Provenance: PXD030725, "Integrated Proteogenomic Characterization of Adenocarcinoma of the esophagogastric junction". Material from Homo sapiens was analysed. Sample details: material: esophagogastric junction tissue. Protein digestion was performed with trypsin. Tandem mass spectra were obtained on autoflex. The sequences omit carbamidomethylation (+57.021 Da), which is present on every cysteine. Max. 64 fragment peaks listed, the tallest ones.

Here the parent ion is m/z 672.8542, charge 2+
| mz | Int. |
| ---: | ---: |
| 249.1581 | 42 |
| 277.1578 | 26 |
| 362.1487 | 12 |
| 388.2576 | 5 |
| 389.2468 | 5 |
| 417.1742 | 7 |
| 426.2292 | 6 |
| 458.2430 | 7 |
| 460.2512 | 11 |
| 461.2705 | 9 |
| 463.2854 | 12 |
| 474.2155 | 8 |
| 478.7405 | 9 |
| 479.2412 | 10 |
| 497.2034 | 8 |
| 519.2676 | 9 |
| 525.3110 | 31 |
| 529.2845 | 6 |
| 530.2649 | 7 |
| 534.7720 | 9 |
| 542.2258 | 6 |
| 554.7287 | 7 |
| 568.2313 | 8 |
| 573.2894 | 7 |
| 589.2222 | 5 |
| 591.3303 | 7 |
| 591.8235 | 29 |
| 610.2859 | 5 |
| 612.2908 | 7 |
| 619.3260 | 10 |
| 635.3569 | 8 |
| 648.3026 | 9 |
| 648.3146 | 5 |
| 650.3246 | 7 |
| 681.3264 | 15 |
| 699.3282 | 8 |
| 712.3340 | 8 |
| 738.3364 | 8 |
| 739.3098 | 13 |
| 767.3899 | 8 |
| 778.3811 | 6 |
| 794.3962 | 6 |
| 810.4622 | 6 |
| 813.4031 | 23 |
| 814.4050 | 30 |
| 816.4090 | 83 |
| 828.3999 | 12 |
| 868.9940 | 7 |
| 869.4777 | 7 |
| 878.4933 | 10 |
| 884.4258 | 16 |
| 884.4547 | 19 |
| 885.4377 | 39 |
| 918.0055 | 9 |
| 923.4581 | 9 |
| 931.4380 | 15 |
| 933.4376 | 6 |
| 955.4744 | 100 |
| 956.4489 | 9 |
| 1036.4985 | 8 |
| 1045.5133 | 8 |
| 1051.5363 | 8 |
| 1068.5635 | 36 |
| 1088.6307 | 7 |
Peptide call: YLIAACQHLQK (confident)
Modified residues: only the fixed ones; Precursor error: -6.1 ppm; Observed mass: 1343.694 Da; Order not fixed by the main ion series: C6-Q7, L9-K11
Peak assignments:
249.1581 a2
277.1578 b2
388.2576 y3
461.2705 b4
479.2412 b8^2+
525.3110 y4
591.3303 y10^2+
813.4031 y6
884.4547 y7
955.4744 y8
1051.5363 y9-17
1068.5635 y9